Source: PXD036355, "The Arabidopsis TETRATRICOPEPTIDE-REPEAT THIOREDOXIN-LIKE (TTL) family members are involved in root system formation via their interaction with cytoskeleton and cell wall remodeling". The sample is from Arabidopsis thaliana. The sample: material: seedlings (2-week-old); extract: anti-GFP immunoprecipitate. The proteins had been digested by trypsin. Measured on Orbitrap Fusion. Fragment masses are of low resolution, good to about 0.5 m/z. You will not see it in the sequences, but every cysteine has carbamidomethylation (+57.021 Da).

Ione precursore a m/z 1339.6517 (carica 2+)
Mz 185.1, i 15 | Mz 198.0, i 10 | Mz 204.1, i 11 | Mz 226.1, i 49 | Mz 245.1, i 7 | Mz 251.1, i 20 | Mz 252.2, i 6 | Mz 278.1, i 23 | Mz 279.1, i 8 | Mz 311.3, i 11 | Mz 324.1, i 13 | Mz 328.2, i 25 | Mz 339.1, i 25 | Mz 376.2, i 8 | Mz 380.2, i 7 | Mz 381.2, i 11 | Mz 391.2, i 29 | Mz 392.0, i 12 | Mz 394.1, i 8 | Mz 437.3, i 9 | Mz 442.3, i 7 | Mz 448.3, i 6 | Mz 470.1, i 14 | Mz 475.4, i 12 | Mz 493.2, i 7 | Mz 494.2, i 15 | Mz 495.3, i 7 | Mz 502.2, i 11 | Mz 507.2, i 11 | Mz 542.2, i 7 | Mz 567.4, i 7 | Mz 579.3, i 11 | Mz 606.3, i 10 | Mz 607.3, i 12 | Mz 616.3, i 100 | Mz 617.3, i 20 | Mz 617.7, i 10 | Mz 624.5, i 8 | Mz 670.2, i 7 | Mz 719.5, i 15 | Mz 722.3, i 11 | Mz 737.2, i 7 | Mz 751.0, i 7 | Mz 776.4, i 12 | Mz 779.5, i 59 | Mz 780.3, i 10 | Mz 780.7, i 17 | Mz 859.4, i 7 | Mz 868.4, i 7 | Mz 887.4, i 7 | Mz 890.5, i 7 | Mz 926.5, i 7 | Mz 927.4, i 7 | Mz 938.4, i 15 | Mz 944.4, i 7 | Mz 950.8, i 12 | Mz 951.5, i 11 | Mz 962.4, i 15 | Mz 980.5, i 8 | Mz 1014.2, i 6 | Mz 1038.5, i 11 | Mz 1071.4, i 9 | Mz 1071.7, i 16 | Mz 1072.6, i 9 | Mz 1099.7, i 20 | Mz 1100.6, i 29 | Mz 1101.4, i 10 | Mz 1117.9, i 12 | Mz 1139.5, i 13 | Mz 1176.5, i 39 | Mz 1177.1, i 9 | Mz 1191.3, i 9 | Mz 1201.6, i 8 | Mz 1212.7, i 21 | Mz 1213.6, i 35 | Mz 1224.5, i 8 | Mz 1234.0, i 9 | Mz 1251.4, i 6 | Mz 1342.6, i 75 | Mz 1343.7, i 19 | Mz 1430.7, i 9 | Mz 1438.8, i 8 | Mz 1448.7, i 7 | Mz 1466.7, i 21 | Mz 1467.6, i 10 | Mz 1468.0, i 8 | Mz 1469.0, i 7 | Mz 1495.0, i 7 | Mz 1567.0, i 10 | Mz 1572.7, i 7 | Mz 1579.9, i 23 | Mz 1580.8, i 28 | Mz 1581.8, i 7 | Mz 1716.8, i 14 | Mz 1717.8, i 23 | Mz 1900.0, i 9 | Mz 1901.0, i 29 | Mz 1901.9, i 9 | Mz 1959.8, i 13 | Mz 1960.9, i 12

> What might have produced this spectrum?
VLDFMLGWHLEPTTSGDYPQIMK
Confidence: 98%
Not ruled out: none found

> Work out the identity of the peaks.
a2 = 185.1 | y2 = 278.1 | b3 = 328.2 | y3 = 391.2 | b4 = 475.4 | y4-NH3 = 502.2 | b5 = 606.3 | y5 = 616.3 | y5 isotope = 617.3 | b6 = 719.5 | b7 = 776.4 | y6 = 779.5 | y6 isotope = 780.3 | b8-H2O = 944.4 | y8 = 951.5 | b8 = 962.4 | y17++ = 980.5 | y9 = 1038.5 | b9 = 1099.7 | y10 = 1139.5 | y20++ = 1176.5 | b10 = 1212.7 | b12 = 1438.8 | y13-H2O = 1448.7 | y13 = 1466.7 | y13 isotope = 1467.6 | y14 = 1579.9 | y14 isotope = 1580.8 | y15 = 1716.8 | b17 = 1900.0 | y17 = 1959.8 | y17 isotope = 1960.9

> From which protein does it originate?
Beta-glucosidase 21 (BGLU21, Q9C525), residues 294 to 316; the same sequence is also encoded elsewhere (other genes: 1).

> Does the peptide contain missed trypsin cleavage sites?
None.

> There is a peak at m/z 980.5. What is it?
m/z: 980.5 | Ion: y17++ | Description: the last 17 residues (GWHLEPTTSGDYPQIMK), charge 2+